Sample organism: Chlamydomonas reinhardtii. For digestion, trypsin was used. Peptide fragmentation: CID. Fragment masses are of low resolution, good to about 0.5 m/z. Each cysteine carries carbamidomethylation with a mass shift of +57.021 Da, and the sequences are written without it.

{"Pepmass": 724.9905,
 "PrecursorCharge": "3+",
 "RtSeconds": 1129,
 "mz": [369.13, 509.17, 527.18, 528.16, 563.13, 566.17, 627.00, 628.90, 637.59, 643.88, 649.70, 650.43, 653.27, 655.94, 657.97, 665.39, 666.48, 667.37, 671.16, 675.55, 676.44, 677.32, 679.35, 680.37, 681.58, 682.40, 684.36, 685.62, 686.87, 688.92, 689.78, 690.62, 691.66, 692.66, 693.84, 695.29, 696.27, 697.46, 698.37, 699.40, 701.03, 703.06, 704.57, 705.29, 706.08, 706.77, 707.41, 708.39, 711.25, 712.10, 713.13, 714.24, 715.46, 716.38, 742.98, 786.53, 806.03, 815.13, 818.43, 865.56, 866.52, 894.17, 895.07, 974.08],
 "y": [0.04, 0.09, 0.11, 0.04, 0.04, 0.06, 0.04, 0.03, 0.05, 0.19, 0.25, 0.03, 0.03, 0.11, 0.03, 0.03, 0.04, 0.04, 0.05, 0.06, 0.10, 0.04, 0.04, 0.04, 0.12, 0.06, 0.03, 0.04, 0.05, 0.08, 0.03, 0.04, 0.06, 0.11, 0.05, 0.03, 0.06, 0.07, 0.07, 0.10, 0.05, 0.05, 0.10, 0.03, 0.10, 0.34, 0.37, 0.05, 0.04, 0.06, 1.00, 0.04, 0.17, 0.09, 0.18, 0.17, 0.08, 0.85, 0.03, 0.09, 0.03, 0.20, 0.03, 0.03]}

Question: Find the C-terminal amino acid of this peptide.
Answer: R = arginine.

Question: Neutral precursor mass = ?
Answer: Take the m/z, subtract 1.00728, multiply what remains by 3, and you get 2171.950 Da.

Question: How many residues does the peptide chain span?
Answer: Length: 23 residues.

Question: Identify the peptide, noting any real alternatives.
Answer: EPCGTGSSSGGAGLHEGVEGTAR
Probability: 99%

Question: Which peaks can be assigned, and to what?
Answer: 818.43 [y8] | 655.94 [y14²⁺] | 699.40 [y15²⁺] | 786.53 [y17²⁺] | 815.13 [y18²⁺] | 865.56 [y19²⁺] | 894.17 [y20²⁺] | 974.08 [y21²⁺] | 649.70 [y21³⁺] | 806.03 [y18-H2O²⁺] | 369.13 [b3-H2O] | 527.18 [b5-H2O] | 742.98 [b16²⁺ or y16²⁺] | 528.16 [b5-H2O iso1]